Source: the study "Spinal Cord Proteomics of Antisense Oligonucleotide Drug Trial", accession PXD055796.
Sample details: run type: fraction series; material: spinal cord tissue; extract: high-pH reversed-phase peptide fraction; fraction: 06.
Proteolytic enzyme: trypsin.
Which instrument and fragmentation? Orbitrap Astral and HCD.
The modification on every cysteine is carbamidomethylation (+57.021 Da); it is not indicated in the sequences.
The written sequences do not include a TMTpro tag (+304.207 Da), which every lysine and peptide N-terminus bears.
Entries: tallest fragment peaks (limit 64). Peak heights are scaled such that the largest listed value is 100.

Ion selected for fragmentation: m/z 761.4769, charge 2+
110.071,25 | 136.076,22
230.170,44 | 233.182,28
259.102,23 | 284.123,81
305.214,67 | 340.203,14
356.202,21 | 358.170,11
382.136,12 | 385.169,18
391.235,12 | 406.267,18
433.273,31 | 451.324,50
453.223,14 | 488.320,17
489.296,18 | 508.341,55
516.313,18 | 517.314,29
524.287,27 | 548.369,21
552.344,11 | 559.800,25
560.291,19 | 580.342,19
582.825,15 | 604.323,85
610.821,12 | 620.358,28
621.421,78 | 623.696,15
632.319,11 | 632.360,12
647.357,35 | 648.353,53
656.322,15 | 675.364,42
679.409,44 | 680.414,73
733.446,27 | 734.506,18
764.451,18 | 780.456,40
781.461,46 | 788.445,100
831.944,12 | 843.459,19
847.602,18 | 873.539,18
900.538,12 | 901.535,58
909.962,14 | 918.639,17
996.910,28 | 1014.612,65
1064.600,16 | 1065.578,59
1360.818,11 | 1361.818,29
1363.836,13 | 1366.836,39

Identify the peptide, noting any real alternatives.
PSDALILGK [firm, 99%]

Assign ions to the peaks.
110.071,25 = ? | 136.076,22 = ?
230.170,44 = ? | 233.182,28 = ?
259.102,23 = ? | 284.123,81 = ?
305.214,67 = tag ion | 340.203,14 = ?
356.202,21 = ? | 358.170,11 = ?
382.136,12 = ? | 385.169,18 = ?
391.235,12 = ? | 406.267,18 = ?
433.273,31 = ? | 451.324,50 = y1
453.223,14 = ? | 488.320,17 = ?
489.296,18 = b2 | 508.341,55 = y2
516.313,18 = ? | 517.314,29 = ?
524.287,27 = ? | 548.369,21 = ?
552.344,11 = y8-17^2 | 559.800,25 = ?
560.291,19 = ? | 580.342,19 = ?
582.825,15 = ? | 604.323,85 = b3
610.821,12 = ? | 620.358,28 = ?
621.421,78 = y3 | 623.696,15 = ?
632.319,11 = ? | 632.360,12 = ?
647.357,35 = ? | 648.353,53 = ?
656.322,15 = ? | 675.364,42 = b4
679.409,44 = ? | 680.414,73 = ?
733.446,27 = ? | 734.506,18 = y4
764.451,18 = ? | 780.456,40 = ?
781.461,46 = ? | 788.445,100 = b5
831.944,12 = ? | 843.459,19 = ?
847.602,18 = y5 | 873.539,18 = a6
900.538,12 = ? | 901.535,58 = b6
909.962,14 = ? | 918.639,17 = y6
996.910,28 = ? | 1014.612,65 = b7
1064.600,16 = ? | 1065.578,59 = ?
1360.818,11 = ? | 1361.818,29 = ?
1363.836,13 = ? | 1366.836,39 = ?

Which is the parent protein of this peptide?
S-methyl-5'-thioadenosine phosphorylase (MTAP, Q13126), residues 41 to 49.